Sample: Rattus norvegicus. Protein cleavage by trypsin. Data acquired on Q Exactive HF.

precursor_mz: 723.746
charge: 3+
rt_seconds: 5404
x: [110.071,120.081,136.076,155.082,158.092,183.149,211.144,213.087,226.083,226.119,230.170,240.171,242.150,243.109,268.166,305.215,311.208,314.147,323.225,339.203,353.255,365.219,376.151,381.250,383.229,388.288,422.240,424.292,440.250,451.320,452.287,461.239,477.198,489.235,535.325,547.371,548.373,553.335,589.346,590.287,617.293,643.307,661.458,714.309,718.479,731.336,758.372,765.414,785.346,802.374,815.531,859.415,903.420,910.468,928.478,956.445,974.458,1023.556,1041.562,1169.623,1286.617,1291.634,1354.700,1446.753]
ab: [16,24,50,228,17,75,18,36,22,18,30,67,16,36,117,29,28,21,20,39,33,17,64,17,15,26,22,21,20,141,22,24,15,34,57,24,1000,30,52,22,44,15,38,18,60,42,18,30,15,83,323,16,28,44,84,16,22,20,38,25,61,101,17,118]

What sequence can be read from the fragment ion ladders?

The precursor at m/z 723.746 with charge 3+ has a neutral mass of 2168.216 Da.

y ions: C-terminus first, starting mass water plus a proton (19.018):
y1 451.320: +432.302 = K(+304.21)
y2 548.373: +97.053 = P
y3 661.458: +113.085 = L/I
y4 718.479: +57.021 = G
y5 815.531: +97.052 = P
MH+ minus the last y ion: 1353.69 = a gap, left open

b series | from N-terminus | start H+ (1.007):
b? 268.166: +267.159 = a gap, left open
b? 381.250: +113.084 = L/I
b? 452.287: +71.037 = A
b? 553.335: +101.048 = T
b? 765.414: +212.079 = tentatively D + P, order unknown
b? 928.478: +163.064 = Y
b? 1041.562: +113.084 = L/I
b? 1169.623: +128.061 = Q
b? 1354.700: +185.077 = tentatively A + N, or G + Q, order unknown

Reading, N- to C-terminus: [267.159]LAT[212.079]YLQ[185.077]PGLPK[+304.2071] (unresolved stretches are given as masses). L is written for L/I.

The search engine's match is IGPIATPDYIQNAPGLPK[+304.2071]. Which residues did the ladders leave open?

IGP weighs 267.158, for the gap of 267.159.
PD weighs 212.080, for the gap of 212.079.
NA weighs 185.080, for the gap of 185.077.
The whole peptide comes to 2168.217 Da, against 2168.216 measured.

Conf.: 99%
Ion assignments: y(1) = 451.32; y(2) = 548.37; y(3) = 661.46; y(4) = 718.48; y(5) = 815.53; b(3) = 268.17; b(4) = 381.25; b(5) = 452.29; b(6) = 553.34; b(8) = 765.41; b(9) = 928.48; b(10) = 1041.56; b(11) = 1169.62; b(13) = 1354.70; b(6)-H2O = 535.33; b(9)-H2O = 910.47; b(10)-H2O = 1023.56; a(3) = 240.17; a(4) = 353.26; a(5) = 424.29; GP internal = 155.08; PI-CO internal = 183.15; PI internal = 211.14; PD internal = 213.09; APG internal = 226.12; IQ internal = 242.15; QN internal = 243.11; QNA internal = 314.15; GPIA internal = 339.20; PGLP internal = 365.22; PDY internal = 376.15; PIAT internal = 383.23; TPDY internal = 477.20; PDYI internal = 489.24; PDYIQ internal = 617.29; PDYIQN internal = 731.34; immonium Y = 136.08; tag ion = 305.22